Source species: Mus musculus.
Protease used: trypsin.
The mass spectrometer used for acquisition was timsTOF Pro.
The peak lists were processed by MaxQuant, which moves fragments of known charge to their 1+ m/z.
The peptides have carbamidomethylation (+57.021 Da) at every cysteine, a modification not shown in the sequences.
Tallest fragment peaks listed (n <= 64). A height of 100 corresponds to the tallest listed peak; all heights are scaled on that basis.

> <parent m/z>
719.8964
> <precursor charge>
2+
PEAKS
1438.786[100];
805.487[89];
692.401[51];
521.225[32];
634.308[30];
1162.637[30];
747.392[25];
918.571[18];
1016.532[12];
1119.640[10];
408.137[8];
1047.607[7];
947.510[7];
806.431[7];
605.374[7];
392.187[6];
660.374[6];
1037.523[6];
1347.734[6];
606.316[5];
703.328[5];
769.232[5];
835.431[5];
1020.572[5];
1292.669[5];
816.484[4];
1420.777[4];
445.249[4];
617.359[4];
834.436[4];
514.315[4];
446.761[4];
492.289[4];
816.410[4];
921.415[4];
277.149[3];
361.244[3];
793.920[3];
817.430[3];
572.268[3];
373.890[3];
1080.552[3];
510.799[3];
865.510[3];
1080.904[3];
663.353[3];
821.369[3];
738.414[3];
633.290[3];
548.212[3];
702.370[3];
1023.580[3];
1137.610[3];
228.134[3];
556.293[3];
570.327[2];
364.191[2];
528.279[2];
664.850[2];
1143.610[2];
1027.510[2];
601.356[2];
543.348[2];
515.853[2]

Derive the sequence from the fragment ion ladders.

For the precursor at m/z 719.8964 in charge state 2+, the neutral mass is 1437.778 Da.

y ions, from the C-terminus, starting at water plus a proton (19.018):
y? 361.244: +342.226 = an open gap
y? 492.289: +131.045 = M
y? 605.374: +113.085 = L/I
y? 692.401: +87.027 = S
y? 805.487: +113.086 = L/I
y? 918.571: +113.084 = L/I
y? 1047.607: +129.036 = E
y? 1162.637: +115.030 = D
The gap from the last y ion to the whole peptide (MH+) is 276.15, which corresponds to a gap, perhaps L/I + Y

b ions read from the N-terminal end; the starting point is a proton (1.007):
b? 392.187: +391.180 = an open gap
b? 521.225: +129.038 = E
b? 634.308: +113.083 = L/I
b? 747.392: +113.084 = L/I
b? 834.436: +87.044 = S
b? 947.510: +113.074 = L/I
b? 1292.669: +345.159 = an open gap
Remaining mass between the last b ion and MH+ - H2O: 128.11 = K

b 1292.669 plus y 361.244 differs from the neutral mass plus two protons by 214.12 = a gap, perhaps L/I + T

Result: <gap 276.15>DELLSLM<gap 214.12>K, incomplete where a mass is shown. Read L as L or I.

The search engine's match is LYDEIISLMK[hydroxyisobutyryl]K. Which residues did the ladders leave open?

276.15: LY, 276.147 by calculation
214.12: K[hydroxyisobutyryl], 214.132 by calculation
Its calculated mass is 1437.779 Da, and the precursor gives 1437.778.

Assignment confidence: 0.85
Could also be: LYDEIISLMKK[hydroxyisobutyryl] (prob. 0.05)
Annotation (first sequence): 361.244 [y2], 492.289 [y3], 605.374 [y4], 692.401 [y5], 805.487 [y6], 918.571 [y7], 1047.607 [y8], 1162.637 [y9], 663.353 [y10(2+)], 392.187 [b3], 521.225 [b4], 634.308 [b5], 747.392 [b6], 834.436 [b7], 947.510 [b8], 1292.669 [b10], 816.410 [b7-H2O], 364.191 [a3], 606.316 [a5], 806.431 [a7], 1438.786 [prec], 408.137 [int. YDE], 445.249 [int. ISLM]